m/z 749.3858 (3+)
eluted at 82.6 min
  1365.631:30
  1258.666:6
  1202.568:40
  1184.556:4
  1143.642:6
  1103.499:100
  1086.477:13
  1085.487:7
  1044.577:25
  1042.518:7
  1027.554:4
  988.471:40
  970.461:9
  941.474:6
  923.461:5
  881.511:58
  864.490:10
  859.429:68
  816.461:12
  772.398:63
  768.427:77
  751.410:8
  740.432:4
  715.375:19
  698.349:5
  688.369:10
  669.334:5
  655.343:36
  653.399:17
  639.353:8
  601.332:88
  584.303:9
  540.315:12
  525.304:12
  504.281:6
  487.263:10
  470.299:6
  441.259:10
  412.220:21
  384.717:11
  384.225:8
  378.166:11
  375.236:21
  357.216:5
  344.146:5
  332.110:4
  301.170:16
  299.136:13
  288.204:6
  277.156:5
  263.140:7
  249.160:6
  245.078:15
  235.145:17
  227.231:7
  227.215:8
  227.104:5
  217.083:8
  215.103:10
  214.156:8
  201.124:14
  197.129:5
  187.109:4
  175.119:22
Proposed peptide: DLKPSNILYVDESGNPESLR
Estimated confidence: 50%
Competing matches: DLKPSNILYVDESGNPESIR, probability 50%
I/L variants: identical fragment masses.
Fragment matches, taking the likeliest candidate:
m/z 175.119: y1
m/z 187.109: int. VD-CO
m/z 201.124: a2
m/z 215.103: int. VD
m/z 217.083: int. ES
m/z 227.104: int. PE
m/z 235.145: int. YV-CO
m/z 245.078: int. DE
m/z 249.160: int. LY-CO
m/z 263.140: int. YV
m/z 277.156: int. LY
m/z 288.204: y2
m/z 299.136: int. PSN
m/z 301.170: y5 2+
m/z 332.110: int. DES
m/z 344.146: int. VDE
m/z 357.216: b3
m/z 375.236: y3
m/z 378.166: int. YVD
m/z 384.717: b7 2+
m/z 412.220: int. PSNI
m/z 441.259: b8 2+
m/z 504.281: y4
m/z 525.304: int. PSNIL
m/z 584.303: y5-NH3
m/z 601.332: y5
m/z 655.343: b6
m/z 688.369: int. PSNILY
m/z 698.349: y6-NH3
m/z 715.375: y6
m/z 740.432: a7
m/z 768.427: b7
m/z 772.398: y7
m/z 859.429: y8
m/z 864.490: b8-NH3
m/z 881.511: b8
m/z 970.461: y9-H2O
m/z 988.471: y9
m/z 1027.554: b9-NH3
m/z 1044.577: b9
m/z 1085.487: y10-H2O
m/z 1086.477: y10-NH3
m/z 1103.499: y10
m/z 1143.642: b10
m/z 1184.556: y11-H2O
m/z 1202.568: y11
m/z 1258.666: b11
m/z 1365.631: y12

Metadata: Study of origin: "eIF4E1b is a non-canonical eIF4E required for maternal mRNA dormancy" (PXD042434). Organism of origin: Danio rerio. The sample was digested using trypsin. Fragmentation: HCD.